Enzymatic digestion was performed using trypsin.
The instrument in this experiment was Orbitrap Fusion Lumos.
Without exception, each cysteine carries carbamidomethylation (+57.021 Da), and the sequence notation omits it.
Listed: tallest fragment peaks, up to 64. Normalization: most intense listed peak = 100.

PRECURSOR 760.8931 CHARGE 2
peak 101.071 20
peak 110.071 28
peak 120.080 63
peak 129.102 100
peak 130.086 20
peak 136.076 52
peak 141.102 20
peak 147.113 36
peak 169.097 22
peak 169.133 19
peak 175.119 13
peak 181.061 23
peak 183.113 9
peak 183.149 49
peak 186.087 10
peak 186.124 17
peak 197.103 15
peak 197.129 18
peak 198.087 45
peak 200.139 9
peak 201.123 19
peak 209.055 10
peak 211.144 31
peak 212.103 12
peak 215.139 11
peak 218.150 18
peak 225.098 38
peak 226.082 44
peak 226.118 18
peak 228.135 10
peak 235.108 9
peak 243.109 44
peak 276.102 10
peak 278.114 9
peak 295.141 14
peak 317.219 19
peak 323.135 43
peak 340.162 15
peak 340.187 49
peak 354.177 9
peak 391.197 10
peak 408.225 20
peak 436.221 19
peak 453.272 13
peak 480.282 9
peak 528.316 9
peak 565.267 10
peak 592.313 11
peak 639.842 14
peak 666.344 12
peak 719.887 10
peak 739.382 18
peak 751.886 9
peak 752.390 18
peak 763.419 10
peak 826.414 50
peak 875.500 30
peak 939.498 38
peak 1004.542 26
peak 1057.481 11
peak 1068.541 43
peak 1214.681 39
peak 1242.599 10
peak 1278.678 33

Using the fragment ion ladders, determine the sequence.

The precursor sits at m/z 760.8931 with charge 2+, so the neutral mass is 1519.772 Da.

Reading from the C-terminal end, the y series starts at water plus a proton (19.018):
y1 147.113: +128.095 = K
y2 218.150: +71.037 = A
y3 317.219: +99.069 = V
y5 592.313: +275.094 = a mass that would fit M(+15.99) + Q
y6 739.382: +147.069 = F
y7 826.414: +87.032 = S
y8 939.498: +113.084 = L/I
y9 1068.541: +129.043 = E
y11 1278.678: +210.137 = a mass that would fit L/I + P
Step from the final y ion to the whole peptide (MH+): 242.10 = a mass that would fit N + Q

b series, N-terminal end first, starting from the mass of a proton (1.007):
b2 243.109: +242.102 = a mass that would fit N + Q
b3 340.162: +97.053 = P

b 340.162 plus y 1068.541 differs from the neutral mass plus two protons by 113.08 = L/I

These singly charged ions give only part of the sequence: (242.102 Da)PLELSF(275.094 Da)VAK. L is written for L/I.

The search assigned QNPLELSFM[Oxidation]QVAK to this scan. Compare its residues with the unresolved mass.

242.102 Da is QN, whose residues add up to 242.102.
275.094 Da is M[Oxidation]Q, whose residues add up to 275.094.
Whole peptide: calculated 1519.770 Da, measured 1519.772.

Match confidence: 99%
Peak assignments: a1 (101.07); imm. F (120.08); y1-H2O (129.10); y1-NH3 (130.09); y1 (147.11); internal PL-CO (183.15); y2-H2O (200.14); y2-NH3 (201.12); internal PL (211.14); internal NP (212.10); y2 (218.15); b2-H2O (225.10); b2-NH3 (226.08); internal QV (228.14); internal SF (235.11); b2 (243.11); internal M[Oxidation]Q (276.10); y3 (317.22); b3-NH3 (323.14); b3 (340.16); internal PLE (340.19); b4-NH3 (436.22); internal PLEL (453.27); y5-CH4SO (528.32); b5-NH3 (565.27); y5 (592.31); y11(2+) (639.84); y6 (739.38); precursor-H2O(2+) (751.89); y7 (826.41); y8-CH4SO (875.50); y8 (939.50); y9-CH4SO (1004.54); y9 (1068.54); y11-CH4SO (1214.68); y11 (1278.68)